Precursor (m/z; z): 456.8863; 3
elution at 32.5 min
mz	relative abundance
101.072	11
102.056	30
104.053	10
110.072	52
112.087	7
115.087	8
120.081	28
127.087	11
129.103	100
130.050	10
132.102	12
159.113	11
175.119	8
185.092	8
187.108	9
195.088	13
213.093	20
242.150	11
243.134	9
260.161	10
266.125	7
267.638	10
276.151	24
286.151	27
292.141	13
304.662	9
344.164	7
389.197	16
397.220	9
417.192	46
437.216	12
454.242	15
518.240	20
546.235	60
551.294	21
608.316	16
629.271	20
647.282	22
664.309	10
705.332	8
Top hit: REMETNGPGHQL (prob. 0.99)
Chemical formula: C55H89N19O20S
Share of listed intensity explained: 69%
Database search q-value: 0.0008
Neutral mass: 1367.637 Da
Assignments: 132.102: y1, 260.161: y2, 397.220: y3, 454.242: y4, 551.294: y5, 276.151: y5^2, 608.316: y6, 304.662: y6^2, 286.151: b2, 417.192: b3, 546.235: b4, 647.282: b5, 242.150: y2-H2O, 243.134: y2-NH3, 437.216: y4-NH3, 267.638: y5-NH3^2, 705.332: y7-NH3, 629.271: b5-H2O, 389.197: a3, 518.240: a4, 195.088: internal GH, 266.125: internal HQ, 292.141: internal PGH, 101.072: immonium Q, 102.056: immonium E, 104.053: immonium M, 110.072: immonium H, 112.087: immonium R-NH3

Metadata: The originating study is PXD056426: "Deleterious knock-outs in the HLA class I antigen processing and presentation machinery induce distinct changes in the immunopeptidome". Sample species: Homo sapiens. Sample conditions: strain: HAP1; material: cultured cells; extract: HLA class I immunopeptides (W6/32 immunoprecipitation). The peptides were measured without protease digestion. Fragmentation was carried out by HCD, with Q Exactive HF as the instrument.